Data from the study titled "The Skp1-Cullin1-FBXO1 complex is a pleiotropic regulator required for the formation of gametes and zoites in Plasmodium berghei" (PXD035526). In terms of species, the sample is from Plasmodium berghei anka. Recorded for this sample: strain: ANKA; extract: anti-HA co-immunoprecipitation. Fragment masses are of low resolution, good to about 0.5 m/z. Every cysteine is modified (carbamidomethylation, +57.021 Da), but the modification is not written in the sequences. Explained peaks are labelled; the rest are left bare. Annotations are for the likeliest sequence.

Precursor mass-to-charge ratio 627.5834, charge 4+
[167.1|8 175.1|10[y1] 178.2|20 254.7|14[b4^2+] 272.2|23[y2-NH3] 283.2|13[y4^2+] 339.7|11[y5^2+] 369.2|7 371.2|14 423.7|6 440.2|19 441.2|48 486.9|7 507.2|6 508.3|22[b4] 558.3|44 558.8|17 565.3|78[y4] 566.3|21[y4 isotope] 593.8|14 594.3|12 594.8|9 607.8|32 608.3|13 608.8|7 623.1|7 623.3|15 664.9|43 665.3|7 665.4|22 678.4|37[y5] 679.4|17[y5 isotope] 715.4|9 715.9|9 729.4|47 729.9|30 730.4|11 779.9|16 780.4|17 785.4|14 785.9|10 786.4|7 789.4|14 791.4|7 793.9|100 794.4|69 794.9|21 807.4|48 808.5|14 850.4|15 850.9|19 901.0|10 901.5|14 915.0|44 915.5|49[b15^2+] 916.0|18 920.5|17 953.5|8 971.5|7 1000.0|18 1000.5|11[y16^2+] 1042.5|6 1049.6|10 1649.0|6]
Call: S(ph)INIIS(ph)FITILILLN(deam)IIYNR
Reliability: uncertain
Other contenders: S(ph)INIIS(ph)FITILILLNIIYNR with an M+1 precursor (outside chance); S(ph)IN(deam)IIS(ph)FITILILLNIIYNR (outside chance)
Measured neutral mass: 2506.304 Da